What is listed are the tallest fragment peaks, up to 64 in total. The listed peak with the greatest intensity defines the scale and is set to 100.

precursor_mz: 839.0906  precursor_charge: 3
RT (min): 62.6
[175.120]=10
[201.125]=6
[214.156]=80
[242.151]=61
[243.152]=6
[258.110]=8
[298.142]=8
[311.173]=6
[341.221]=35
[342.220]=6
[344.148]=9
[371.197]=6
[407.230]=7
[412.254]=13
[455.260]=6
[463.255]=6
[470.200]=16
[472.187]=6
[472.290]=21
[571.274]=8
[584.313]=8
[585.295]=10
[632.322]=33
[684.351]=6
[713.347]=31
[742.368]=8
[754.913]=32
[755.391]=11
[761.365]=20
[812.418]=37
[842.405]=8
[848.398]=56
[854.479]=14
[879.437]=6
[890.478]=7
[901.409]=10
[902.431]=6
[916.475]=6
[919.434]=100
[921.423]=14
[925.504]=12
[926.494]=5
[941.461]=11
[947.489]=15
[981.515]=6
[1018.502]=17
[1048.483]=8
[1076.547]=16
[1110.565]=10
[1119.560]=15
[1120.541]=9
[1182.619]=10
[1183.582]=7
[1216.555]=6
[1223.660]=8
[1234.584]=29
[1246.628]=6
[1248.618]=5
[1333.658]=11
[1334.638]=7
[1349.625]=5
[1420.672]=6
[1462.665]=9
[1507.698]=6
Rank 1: [Carbamidomethyl]-AIVAGDEVIQEVDTVASEC[Carbamidomethyl]PSLR (confidence 0.75)
Labelled peaks: 175.120: y1 | 201.125: TV internal | 214.156: a2 | 242.151: b2 | 258.110: QE internal | 341.221: b3 | 344.148: DEV internal | 371.197: IQE internal | 412.254: b4 | 455.260: y4-NH3 | 472.290: y4 | 584.313: b6 | 632.322: y5 | 713.347: b7 | 761.365: y6 | 812.418: b8 | 848.398: y7 | 919.434: y8 | 925.504: b9 | 1018.502: y9 | 1119.560: y10 | 1182.619: b11 | 1216.555: y11-H2O | 1234.584: y11 | 1333.658: y12

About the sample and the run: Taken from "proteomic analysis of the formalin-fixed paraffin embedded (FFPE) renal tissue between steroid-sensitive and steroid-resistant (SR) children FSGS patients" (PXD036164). This sample is of Homo sapiens origin. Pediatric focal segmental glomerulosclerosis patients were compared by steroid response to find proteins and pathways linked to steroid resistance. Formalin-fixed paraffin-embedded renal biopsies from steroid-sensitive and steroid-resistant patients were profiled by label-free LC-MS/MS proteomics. FFPE sections deparaffinized (xylene, ethanol series), lysed/reduced/alkylated at 99°C, trypsin digested, C18 desalted; EASY-nLC 1200 C18 75 min gradient on Q Exactive HF-X, DDA, HCD. Sample details: material: kidney biopsy, formalin-fixed paraffin-embedded; clinical group: focal segmental glomerulosclerosis (children). Digestion: trypsin. Frag. method: HCD.